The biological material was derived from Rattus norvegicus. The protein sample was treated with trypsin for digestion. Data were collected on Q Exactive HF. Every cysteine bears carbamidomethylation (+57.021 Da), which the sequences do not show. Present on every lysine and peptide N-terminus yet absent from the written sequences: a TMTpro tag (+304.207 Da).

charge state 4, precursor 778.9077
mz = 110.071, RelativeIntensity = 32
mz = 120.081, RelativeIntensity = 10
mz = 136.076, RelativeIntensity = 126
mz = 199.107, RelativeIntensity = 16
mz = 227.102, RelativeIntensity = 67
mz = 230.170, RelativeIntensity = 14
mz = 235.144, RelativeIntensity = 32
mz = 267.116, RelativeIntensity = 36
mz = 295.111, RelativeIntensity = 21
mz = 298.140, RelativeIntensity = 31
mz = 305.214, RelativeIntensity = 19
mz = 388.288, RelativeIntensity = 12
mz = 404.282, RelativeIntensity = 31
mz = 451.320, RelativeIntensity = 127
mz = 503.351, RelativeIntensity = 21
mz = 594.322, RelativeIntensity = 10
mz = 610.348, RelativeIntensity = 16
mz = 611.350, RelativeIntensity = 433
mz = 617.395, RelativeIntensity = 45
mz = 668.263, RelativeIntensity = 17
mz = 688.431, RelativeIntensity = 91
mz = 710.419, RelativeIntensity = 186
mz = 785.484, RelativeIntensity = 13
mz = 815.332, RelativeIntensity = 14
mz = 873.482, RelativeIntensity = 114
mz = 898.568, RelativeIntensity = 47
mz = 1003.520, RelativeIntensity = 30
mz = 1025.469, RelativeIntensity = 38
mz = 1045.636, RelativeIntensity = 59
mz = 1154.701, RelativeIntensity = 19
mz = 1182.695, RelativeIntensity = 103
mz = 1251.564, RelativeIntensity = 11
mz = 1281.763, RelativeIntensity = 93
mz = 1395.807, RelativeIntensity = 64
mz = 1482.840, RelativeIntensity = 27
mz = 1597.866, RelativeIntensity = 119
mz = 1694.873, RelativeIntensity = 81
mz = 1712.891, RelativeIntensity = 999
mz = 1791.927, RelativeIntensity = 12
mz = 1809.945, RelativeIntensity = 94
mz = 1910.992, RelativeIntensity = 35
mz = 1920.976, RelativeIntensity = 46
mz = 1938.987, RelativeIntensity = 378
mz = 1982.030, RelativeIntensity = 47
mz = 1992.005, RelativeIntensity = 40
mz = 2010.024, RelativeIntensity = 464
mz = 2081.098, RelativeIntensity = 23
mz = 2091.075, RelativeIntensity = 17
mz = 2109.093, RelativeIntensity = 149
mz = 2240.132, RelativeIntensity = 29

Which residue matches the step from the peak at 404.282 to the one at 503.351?
The distance between the peaks is 99.069, which fits the residue mass of valine (V), 99.068.

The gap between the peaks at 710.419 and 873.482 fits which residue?
A difference of 163.063 is observed; it matches tyrosine (Y), residue mass 163.063.

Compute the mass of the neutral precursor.
Neutral mass: 3111.602 Da; formula: (m/z − 1.00728) × 4.

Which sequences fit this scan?
VVNAPIFHVNSDDPEAVMYVCK
Certainty: 99%

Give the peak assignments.
451.320 = y1; 611.350 = y2; 710.419 = y3; 873.482 = y4; 404.282 = b1; 503.351 = b2; 617.395 = b3; 688.431 = b4; 785.484 = b5; 898.568 = b6; 1045.636 = b7; 1182.695 = b8; 1281.763 = b9; 1395.807 = b10; 1482.840 = b11; 1597.866 = b12; 1712.891 = b13; 1809.945 = b14; 1938.987 = b15; 2010.024 = b16; 2109.093 = b17; 2240.132 = b18; 594.322 = y2-NH3; 1694.873 = b13-H2O; 1791.927 = b14-H2O; 1920.976 = b15-H2O; 1992.005 = b16-H2O; 2091.075 = b17-H2O; 1154.701 = a8; 1910.992 = a15; 1982.030 = a16; 2081.098 = a17; 199.107 = internal PE-CO; 227.102 = internal PE; 267.116 = internal MY-CO; 295.111 = internal MY; 298.140 = internal PEA; 110.071 = H immonium; 120.081 = F immonium; 136.076 = Y immonium; 305.214 = tag ion

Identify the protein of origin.
2-oxoglutarate dehydrogenase complex component E1 (Ogdh, Q5XI78), residues 467 to 488.

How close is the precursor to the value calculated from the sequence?
The deviation from the calculated m/z of 778.9077 is -0.1 ppm.